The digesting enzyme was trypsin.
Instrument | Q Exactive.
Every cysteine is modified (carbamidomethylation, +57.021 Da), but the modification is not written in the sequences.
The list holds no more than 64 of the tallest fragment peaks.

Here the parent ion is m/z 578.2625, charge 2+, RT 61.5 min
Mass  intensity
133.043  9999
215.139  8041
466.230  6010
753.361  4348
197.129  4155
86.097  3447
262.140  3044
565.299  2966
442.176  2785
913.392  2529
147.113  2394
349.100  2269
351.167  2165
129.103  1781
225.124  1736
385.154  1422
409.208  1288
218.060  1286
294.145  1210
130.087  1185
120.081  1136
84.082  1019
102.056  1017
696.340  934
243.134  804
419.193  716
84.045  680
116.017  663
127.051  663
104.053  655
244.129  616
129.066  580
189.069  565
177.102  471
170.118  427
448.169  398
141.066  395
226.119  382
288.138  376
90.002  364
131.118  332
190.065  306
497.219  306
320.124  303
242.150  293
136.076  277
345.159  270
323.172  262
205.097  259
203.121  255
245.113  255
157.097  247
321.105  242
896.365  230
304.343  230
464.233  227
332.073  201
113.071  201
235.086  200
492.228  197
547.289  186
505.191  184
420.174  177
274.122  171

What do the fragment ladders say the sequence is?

Precursor record: m/z 578.2625 | charge 2+ | neutral mass 1154.510 Da.

Reading from the C-terminal end, the y series starts at water plus a proton (19.018):
y1 147.113: +128.095 = K
y2 262.140: +115.027 = D
y3 409.208: +147.068 = F
y4 466.230: +57.022 = G
y5 565.299: +99.069 = V
y6 696.340: +131.041 = M
y7 753.361: +57.021 = G
y8 913.392: +160.031 = C(+57.02)
Last y ion to whole peptide (MH+): 242.13 = a gap (could be E + L/I, or K + N, in either order)

That gives [242.13 Da]CGMVGFDK; these steps do not settle the rest.

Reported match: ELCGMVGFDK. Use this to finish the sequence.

242.13: EL, 242.127 by calculation
Its calculated mass is 1154.510 Da, and the precursor gives 1154.510.

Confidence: confident
Peak labels: 84.045 -> Imm-E-H2O, 84.082 -> Imm-K-NH3, 86.097 -> Imm-L/I, 102.056 -> a1, 104.053 -> Imm-M, 120.081 -> Imm-F, 129.103 -> y1-H2O, 130.087 -> y1-NH3, 133.043 -> Imm-C(cam), 147.113 -> y1, 157.097 -> int(VG), 177.102 -> int(GF-CO), 189.069 -> int(GM), 190.065 -> int(CG-CO), 205.097 -> int(GF), 215.139 -> a2, 218.060 -> int(CG), 225.124 -> b2-H2O, 243.134 -> b2, 244.129 -> y2-H2O, 245.113 -> y2-NH3, 262.140 -> y2, 274.122 -> int(LC), 288.138 -> int(GMV), 320.124 -> int(GFD), 345.159 -> int(GMVG), 349.100 -> int(CGM), 385.154 -> b3-H2O, 409.208 -> y3, 419.193 -> int(VGFD), 442.176 -> b4-H2O, 448.169 -> int(CGMV), 466.230 -> y4, 547.289 -> y5-H2O, 565.299 -> y5, 696.340 -> y6, 753.361 -> y7, 896.365 -> y8-NH3, 913.392 -> y8